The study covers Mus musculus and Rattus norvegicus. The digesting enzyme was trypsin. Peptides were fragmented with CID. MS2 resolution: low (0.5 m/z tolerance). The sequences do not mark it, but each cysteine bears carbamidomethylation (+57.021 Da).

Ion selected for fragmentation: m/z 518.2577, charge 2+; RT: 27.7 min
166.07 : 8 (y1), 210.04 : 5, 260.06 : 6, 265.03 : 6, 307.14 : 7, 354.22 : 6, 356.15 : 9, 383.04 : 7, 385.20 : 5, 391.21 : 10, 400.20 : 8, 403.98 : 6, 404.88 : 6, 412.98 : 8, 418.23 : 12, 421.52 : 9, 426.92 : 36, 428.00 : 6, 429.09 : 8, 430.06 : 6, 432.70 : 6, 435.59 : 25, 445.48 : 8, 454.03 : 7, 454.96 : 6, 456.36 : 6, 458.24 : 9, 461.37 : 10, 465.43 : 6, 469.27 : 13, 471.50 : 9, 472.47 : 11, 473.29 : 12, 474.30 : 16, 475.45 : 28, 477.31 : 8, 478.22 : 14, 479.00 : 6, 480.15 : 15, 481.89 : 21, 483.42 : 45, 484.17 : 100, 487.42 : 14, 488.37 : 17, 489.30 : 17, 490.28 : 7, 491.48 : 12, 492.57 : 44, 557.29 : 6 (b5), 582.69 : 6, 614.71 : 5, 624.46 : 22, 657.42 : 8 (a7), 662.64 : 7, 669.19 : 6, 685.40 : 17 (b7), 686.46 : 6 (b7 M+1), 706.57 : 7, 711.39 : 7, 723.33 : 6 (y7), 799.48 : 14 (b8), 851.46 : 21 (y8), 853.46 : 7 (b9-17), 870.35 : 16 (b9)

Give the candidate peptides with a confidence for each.
IAKDEGANAF (prob. 99%)

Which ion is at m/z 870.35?
m/z 870.35 is b9: the first 9 residues (IAKDEGANA), charge 1+.